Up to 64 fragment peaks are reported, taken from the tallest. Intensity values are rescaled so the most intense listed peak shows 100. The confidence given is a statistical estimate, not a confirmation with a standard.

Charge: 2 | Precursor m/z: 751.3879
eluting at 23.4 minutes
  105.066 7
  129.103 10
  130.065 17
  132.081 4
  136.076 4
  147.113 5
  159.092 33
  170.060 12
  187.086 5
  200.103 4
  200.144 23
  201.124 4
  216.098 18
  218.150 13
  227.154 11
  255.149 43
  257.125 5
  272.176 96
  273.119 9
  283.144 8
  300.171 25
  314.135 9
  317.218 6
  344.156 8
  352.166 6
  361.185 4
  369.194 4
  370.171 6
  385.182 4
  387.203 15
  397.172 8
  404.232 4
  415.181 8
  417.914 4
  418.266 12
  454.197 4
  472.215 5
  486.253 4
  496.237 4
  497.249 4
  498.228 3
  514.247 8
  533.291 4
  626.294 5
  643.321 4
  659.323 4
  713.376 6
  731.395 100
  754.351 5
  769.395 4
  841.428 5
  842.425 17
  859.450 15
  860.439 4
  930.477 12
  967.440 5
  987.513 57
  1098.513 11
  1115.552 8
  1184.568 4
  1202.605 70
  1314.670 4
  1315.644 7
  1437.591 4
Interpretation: WLSQGAQPTDTVAK
ID confidence: very high
Elemental formula: C66H104N18O22
Precursor error: +2.7 ppm
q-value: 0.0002
Protein's organism: Anaerostipes caccae
Observed mass: 1500.761 Da
Residues the ladder does not order: W1-L2, P8-T9
Fragment annotation: 731.395 y7, 272.176 a2, 1202.605 y12, 987.513 y10, 159.092 imm(W), 300.171 b2, 216.098 SQ internal, 842.425 y8-NH3, 859.450 y8, 387.203 b3, 218.150 y2, 418.266 y4, 930.477 y9, 129.103 y1-H2O, 273.119 SQG internal, 314.135 PTD internal, 514.247 PTDTV internal, 415.181 PTDT internal, 344.156 SQGA internal, 317.218 y3, 713.376 y7-H2O, 147.113 y1, 257.125 QGA internal, 626.294 b6-NH3, 754.351 b7-NH3, 385.182 QGAQ internal, 369.194 b3-H2O, 643.321 b6, 200.103 AQ internal, 533.291 y5, 497.249 b4-H2O, 201.124 y2-NH3, 498.228 b4-NH3

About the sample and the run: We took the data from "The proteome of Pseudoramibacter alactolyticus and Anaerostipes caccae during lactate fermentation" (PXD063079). Species listed for the study: Anaerostipes caccae and Pseudoramibacter alactolyticus. Experimental condition: material: cells; time: mid-exponential phase. Protease: trypsin. Fragmentation by HCD; spectra measured on Q Exactive.